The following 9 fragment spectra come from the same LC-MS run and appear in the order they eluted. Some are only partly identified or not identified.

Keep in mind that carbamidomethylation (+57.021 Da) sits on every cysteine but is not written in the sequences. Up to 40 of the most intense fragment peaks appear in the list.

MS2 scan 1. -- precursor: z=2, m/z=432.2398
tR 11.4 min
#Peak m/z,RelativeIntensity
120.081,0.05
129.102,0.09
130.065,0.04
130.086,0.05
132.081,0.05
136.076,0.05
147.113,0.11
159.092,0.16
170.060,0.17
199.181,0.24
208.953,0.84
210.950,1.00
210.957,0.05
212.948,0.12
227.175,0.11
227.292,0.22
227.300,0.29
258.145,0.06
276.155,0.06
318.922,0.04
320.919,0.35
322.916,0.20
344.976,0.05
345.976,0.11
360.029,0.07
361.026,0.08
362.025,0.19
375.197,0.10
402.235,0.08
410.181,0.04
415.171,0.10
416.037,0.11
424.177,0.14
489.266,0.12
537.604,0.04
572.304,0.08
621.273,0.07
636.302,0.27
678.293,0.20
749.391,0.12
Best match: ILM[Oxidation]SPSAK isolated at M+1 (99%)
Elemental formula: C37H67N9O12S
Bond coverage: 5 of 7
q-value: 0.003
Order not fixed by the main ion series: P5-A7
Assignments: 147.113 = y1; 402.235 = y4; 489.266 = y5; 636.302 = y6; 749.391 = y7; 375.197 = y7++; 227.175 = b2; 129.102 = y1-H2O; 130.086 = y1-NH3; 572.304 = y6-CH4SO; 199.181 = a2

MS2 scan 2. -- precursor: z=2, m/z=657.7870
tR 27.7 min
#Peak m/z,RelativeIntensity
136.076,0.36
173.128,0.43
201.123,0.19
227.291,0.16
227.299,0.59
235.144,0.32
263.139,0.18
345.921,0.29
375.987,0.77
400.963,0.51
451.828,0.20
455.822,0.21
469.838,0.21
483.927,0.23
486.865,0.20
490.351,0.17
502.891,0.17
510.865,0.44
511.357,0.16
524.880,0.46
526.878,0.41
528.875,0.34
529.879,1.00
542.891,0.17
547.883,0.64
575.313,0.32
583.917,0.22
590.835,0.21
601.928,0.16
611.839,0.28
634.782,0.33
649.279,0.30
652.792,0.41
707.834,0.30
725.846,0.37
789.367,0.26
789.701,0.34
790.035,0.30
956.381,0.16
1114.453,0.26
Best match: unassigned

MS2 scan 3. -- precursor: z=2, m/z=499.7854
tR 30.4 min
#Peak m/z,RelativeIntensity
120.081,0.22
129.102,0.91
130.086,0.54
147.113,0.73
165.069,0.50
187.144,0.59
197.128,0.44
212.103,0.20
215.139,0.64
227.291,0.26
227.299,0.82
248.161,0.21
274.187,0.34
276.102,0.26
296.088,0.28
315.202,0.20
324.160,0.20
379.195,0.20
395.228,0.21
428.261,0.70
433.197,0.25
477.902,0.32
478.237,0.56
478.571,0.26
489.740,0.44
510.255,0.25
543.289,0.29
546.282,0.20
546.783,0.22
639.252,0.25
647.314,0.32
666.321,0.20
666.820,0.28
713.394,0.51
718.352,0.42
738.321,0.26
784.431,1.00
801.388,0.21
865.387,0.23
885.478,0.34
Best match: ITAGLDPVGR (99%)
Elemental formula: C43H75N13O14
Bond coverage: 5 of 9
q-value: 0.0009
Cleavage: one end was not made by the enzyme
Order not fixed by the main ion series: G4-L5, P7-R10
Assignments: 428.261 = y4; 543.289 = y5; 713.394 = y7; 784.431 = y8; 885.478 = y9; 215.139 = b2; 197.128 = b2-H2O; 187.144 = a2

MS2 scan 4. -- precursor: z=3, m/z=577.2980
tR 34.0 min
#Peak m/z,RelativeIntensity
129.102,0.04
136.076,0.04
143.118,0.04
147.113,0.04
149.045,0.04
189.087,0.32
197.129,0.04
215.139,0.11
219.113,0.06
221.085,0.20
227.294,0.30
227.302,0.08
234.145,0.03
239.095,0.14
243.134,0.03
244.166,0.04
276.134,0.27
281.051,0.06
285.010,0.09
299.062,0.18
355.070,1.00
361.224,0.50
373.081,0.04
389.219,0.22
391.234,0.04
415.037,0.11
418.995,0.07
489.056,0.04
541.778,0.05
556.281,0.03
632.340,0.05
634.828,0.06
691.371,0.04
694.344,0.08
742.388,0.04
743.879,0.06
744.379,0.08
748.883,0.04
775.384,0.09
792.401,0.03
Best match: ELVGREM[Oxidation]GVDVHFPK isolated at M+1 (85%)
Elemental formula: C76H121N21O23S
Bond coverage: 6 of 14
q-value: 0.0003
Order not fixed by the main ion series: E1-L2, G4-V9, D10-H12
Assignments: 147.113 = y1; 244.166 = y2; 391.234 = y3; 742.388 = y6; 694.344 = y12++; 743.879 = y13++; 243.134 = b2; 129.102 = y1-H2O; 215.139 = a2; 744.379 = y13++ iso1

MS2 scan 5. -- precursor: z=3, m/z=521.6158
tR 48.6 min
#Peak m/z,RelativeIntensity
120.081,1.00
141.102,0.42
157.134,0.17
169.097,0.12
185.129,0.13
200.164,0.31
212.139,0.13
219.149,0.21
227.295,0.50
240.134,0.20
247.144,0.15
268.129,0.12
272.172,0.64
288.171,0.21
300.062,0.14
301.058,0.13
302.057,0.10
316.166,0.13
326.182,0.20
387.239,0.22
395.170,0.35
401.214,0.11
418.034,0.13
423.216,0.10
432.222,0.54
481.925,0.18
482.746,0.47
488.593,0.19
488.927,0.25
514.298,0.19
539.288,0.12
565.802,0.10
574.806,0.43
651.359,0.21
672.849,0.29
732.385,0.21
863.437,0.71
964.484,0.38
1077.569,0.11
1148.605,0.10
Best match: VFS[Dehydrated]VAITPDHLEPR (85%)
Elemental formula: C72H111N19O20
Bond coverage: 11 of 13
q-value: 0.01
Order not fixed by the main ion series: P8-D9, P13-R14
Assignments: 272.172 = y2; 401.214 = y3; 514.298 = y4; 651.359 = y5; 326.182 = y5++; 863.437 = y7; 432.222 = y7++; 964.484 = y8; 482.746 = y8++; 1077.569 = y9; 539.288 = y9++; 1148.605 = y10; 574.806 = y10++; 732.385 = y13++; 488.593 = y13+++; 247.144 = b2; 316.166 = b3; 423.216 = y7-H2O++; 565.802 = y10-H2O++; 219.149 = a2; 288.171 = a3; 141.102 = internal-S[Dehydrated]V-CO; 157.134 = internal-AI-CO; 169.097 = internal-S[Dehydrated]V; 185.129 = internal-AI; 240.134 = internal-S[Dehydrated]VA; 120.081 = Imm-F; 488.927 = y13+++ iso1

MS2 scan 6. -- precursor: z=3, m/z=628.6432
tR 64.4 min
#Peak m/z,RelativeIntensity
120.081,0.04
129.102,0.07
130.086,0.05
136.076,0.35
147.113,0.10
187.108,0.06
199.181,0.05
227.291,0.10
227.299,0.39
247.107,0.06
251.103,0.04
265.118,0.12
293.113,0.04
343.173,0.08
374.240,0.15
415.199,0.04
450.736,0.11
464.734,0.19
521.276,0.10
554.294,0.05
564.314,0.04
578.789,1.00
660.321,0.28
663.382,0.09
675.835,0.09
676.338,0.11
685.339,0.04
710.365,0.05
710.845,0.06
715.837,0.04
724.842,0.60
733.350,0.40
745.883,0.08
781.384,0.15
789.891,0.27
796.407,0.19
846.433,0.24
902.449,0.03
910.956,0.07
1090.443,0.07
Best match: EYTAGREADDIVNW[Trp->Kynurenin]LK (40%)
Assignments: 147.113 = y1; 564.314 = y4; 663.382 = y5; 710.365 = y12++; 745.883 = y13++; 796.407 = y14++; 293.113 = b2; 129.102 = y1-H2O; 130.086 = y1-NH3; 1090.443 = b10-H2O; 265.118 = a2; 343.173 = internal-GRE; 136.076 = Imm-Y

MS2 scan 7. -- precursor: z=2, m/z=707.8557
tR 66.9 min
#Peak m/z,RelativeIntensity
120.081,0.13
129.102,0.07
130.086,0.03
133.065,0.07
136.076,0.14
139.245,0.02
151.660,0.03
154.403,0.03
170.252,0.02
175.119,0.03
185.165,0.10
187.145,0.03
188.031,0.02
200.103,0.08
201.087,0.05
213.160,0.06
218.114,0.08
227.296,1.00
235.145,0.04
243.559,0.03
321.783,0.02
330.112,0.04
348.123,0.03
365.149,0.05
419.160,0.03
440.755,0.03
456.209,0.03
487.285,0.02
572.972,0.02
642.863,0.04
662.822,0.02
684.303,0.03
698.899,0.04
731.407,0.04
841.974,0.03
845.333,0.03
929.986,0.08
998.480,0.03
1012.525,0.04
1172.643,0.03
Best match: LVYQNIFTAM[Oxidation]QA (80%)
Assignments: 218.114 = y2; 365.149 = y3; 684.303 = y6; 213.160 = b2; 731.407 = b6; 200.103 = y2-H2O; 201.087 = y2-NH3; 348.123 = y3-NH3; 419.160 = y4-NH3; 185.165 = a2; 120.081 = Imm-F; 136.076 = Imm-Y

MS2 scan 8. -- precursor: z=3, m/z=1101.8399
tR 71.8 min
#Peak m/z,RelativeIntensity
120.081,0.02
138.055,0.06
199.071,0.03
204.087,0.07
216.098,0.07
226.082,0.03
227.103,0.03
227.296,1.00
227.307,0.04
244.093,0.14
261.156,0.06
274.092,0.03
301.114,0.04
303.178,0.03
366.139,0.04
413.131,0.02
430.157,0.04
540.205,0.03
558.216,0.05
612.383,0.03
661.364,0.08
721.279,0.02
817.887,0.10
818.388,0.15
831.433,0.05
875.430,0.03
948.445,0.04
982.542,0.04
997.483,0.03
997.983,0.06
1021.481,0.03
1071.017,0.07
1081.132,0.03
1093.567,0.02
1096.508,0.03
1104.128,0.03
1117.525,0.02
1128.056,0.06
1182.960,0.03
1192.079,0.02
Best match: NEGEGAYEAELFVM[Oxidation]IPEEADYVGIERN[Deamidated]NK (80%) / NEGEGAYEAELFVM[Oxidation]IPEEADYVGIERNN[Deamidated]K (5%)
Same sequence; the site is what is uncertain.
Assignments for the first candidate: 261.156 = y2; 831.433 = y7; 1093.567 = y9; 817.887 = y14++; 997.483 = y17++; 1071.017 = y18++; 1192.079 = y20++; 244.093 = b2; 301.114 = b3; 430.157 = b4; 558.216 = b6; 721.279 = b7; 226.082 = b2-H2O; 413.131 = b4-NH3; 540.205 = b6-H2O; 216.098 = a2; 120.081 = Imm-F; 818.388 = y14++ iso1; 997.983 = y17++ iso1

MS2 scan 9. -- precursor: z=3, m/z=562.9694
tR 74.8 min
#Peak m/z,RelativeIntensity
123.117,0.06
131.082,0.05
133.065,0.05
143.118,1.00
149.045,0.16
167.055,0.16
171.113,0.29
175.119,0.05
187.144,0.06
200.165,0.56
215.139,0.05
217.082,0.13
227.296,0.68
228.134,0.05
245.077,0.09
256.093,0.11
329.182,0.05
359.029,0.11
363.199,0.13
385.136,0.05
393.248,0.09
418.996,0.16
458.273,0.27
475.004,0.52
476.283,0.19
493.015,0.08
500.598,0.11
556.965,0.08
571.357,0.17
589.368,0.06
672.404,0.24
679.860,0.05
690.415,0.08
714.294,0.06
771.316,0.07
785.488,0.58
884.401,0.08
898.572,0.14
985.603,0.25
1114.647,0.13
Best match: GLGTDEESILT[Dehydrated]LLTSR (80%)
Assignments: 175.119 = y1; 363.199 = y3; 476.283 = y4; 589.368 = y5; 672.404 = y6; 785.488 = y7; 393.248 = y7++; 898.572 = y8; 985.603 = y9; 1114.647 = y10; 679.860 = y12++; 171.113 = b2; 228.134 = b3; 329.182 = b4; 458.273 = y4-H2O; 571.357 = y5-H2O; 771.316 = b8-H2O; 884.401 = b9-H2O; 143.118 = a2; 556.965 = parent-H2O+++; 187.144 = internal-LT-CO; 215.139 = internal-LT; 217.082 = internal-TD; 245.077 = internal-DE

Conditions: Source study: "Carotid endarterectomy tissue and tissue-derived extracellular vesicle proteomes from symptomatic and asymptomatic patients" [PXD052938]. The specimen is from Homo sapiens. The proteins underwent trypsin digestion. How were the spectra acquired? On Orbitrap Exploris 480, using HCD.